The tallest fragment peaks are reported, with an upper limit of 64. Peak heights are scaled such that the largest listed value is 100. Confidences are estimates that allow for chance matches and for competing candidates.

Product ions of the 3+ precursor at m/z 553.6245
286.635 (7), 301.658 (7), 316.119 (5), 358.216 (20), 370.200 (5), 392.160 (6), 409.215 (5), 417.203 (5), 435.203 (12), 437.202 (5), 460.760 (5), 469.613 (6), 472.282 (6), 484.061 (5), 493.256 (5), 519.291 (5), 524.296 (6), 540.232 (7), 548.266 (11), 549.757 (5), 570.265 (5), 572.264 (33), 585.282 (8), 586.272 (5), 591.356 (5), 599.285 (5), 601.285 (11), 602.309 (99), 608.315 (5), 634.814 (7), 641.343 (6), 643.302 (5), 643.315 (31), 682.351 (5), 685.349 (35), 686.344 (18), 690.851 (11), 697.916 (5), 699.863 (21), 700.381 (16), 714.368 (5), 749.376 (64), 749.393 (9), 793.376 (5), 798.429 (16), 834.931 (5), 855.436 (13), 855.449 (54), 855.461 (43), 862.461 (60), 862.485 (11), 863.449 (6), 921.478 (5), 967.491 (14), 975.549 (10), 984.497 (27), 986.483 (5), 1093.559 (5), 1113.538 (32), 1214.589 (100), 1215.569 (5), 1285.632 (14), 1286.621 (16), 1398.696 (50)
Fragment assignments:
mz,ion
286.635,y4++
435.203,y3
548.266,y9-H2O++
572.264,y4
599.285,y10-NH3++
643.315,y11++
685.349,y5
690.851,y12-H2O++
699.863,y12++
798.429,y6
855.449,y7
984.497,y8
1113.538,y9
1214.589,y10
1285.632,y11
1398.696,y12
Peptide call: FIIATEEGILHEMR (0.99)
PTMs: none; Formula: C74H119N19O22S; Theoretical neutral mass: 1657.8498 Da; Explained intensity: 44%; Backbone bonds with an ion: 10 of 13; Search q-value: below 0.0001; From protein: Quinolinate synthase (nadA, A0A3M7L5C0); Location: 256-269; Species: Chryseobacterium nematophagum; Measured neutral mass: 1657.852 Da
Probable co-eluting peptide: MIIFPAAGMR [z=2] - b3 358.216, y6 602.309, y7 749.376, y8 862.461, y9 975.549

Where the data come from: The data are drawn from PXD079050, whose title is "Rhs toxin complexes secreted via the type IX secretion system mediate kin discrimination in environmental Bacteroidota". Species of origin: Chryseobacterium nematophagum. Sample details: material: culture supernatant (secreted proteins); time: overnight culture; extract: TCA precipitation. Digestion enzyme: trypsin. Instrument | timsTOF HT.